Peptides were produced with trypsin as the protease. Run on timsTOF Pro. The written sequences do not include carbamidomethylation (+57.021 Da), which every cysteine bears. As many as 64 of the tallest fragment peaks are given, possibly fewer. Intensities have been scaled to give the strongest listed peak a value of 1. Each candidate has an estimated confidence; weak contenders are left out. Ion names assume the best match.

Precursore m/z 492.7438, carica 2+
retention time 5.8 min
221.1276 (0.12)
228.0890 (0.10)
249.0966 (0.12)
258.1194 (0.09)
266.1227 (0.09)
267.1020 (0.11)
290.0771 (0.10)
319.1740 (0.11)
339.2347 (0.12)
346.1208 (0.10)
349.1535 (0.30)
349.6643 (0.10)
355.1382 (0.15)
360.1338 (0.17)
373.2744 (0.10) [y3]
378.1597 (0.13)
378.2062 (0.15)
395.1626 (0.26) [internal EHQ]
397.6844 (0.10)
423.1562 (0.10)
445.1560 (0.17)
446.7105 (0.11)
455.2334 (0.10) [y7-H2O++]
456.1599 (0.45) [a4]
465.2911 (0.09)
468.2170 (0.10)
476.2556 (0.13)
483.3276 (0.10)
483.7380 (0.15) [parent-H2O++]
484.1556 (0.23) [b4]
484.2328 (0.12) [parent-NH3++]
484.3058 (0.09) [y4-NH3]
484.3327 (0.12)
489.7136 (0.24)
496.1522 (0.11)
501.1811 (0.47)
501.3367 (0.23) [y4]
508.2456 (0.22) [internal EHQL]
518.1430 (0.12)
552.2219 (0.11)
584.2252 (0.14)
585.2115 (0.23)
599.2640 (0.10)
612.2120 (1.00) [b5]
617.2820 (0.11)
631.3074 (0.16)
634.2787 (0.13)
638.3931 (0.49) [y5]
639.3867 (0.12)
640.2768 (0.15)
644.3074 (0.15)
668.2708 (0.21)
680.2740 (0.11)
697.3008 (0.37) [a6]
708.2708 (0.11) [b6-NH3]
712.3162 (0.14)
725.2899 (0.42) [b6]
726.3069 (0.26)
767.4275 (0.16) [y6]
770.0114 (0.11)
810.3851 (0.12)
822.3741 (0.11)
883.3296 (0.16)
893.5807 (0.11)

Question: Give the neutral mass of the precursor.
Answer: Neutral mass = 2 × (m/z − 1.00728) = 983.473 Da.

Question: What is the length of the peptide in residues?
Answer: Peptide length = 8 residues.

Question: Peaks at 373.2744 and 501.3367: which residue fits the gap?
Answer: The spacing of 128.0623 matches glutamine (Q), whose residue mass is 128.0586.

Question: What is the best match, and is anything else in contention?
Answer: GCEHQLLK (confidence 99%)

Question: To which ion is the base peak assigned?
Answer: At m/z 612.2120 the ion is b5, which denotes the first 5 residues (GCEHQ), charge 1+.

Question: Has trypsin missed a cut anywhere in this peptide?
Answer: Count: 0.

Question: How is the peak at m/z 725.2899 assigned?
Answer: At m/z 725.2899 the ion is b6, which denotes the first 6 residues (GCEHQL), charge 1+.

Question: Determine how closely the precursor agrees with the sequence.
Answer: Theory gives m/z 492.7502; the error is then -13.0 ppm.